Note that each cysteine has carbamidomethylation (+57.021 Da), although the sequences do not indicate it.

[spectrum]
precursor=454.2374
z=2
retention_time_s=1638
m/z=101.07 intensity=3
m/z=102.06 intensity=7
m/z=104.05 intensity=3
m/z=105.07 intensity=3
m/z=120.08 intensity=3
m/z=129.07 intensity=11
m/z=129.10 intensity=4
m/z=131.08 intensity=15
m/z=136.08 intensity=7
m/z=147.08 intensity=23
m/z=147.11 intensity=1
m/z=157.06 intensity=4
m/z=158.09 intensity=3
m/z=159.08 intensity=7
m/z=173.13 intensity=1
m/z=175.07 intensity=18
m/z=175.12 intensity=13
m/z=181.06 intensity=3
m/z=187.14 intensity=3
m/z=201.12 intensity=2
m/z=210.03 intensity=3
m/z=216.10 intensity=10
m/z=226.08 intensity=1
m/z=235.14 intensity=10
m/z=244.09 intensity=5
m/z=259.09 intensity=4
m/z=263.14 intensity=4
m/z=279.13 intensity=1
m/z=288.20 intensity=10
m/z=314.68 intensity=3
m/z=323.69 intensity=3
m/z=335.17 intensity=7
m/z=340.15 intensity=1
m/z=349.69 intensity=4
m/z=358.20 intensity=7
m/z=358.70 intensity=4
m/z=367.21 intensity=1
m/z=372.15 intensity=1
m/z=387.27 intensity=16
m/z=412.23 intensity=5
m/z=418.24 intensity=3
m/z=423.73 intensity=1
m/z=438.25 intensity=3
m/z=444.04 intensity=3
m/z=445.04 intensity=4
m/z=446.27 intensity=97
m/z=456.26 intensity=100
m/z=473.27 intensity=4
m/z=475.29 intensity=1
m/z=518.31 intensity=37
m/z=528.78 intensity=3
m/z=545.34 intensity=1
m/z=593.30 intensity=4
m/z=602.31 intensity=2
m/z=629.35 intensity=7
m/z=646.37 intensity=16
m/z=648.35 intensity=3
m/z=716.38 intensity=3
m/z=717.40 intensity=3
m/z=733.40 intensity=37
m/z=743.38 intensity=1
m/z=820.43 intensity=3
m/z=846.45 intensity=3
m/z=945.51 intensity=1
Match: SSSQMVLR (99%)
Modified residues: none | Chemical formula: C36H66N12O13S | Precursor error: +1.0 ppm | Share of listed intensity explained: 37% | Bonds covered: 7 of 7 | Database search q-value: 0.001 | Source protein: Neurofascin (Nfasc, P97685) | Specificity: one end was not made by the enzyme | Residues whose order the peaks leave open: none
Peak labels: 101.07 (Imm-Q); 104.05 (Imm-M); 147.08 (a(2)); 157.06 (b(2)-H2O); 158.09 (y(1)-NH3); 175.07 (b(2)); 175.12 (y(1)); 244.09 (b(3)-H2O); 288.20 (y(2)); 323.69 (y(5)++); 358.20 (y(6)-H2O++); 367.21 (y(6)++); 372.15 (b(4)-H2O); 387.27 (y(3)); 518.31 (y(4)); 629.35 (y(5)-NH3); 646.37 (y(5)); 716.38 (y(6)-NH3); 733.40 (y(6)); 820.43 (y(7))

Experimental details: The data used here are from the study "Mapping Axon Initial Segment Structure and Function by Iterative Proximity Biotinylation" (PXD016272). In terms of species, the sample is from Rattus norvegicus. Recorded for this sample: strain: Sprague-Dawley; material: primary hippocampal neurons; extract: streptavidin pull-down of biotinylated proteins. The enzyme used for digestion was trypsin. Note that fragmentation was by HCD.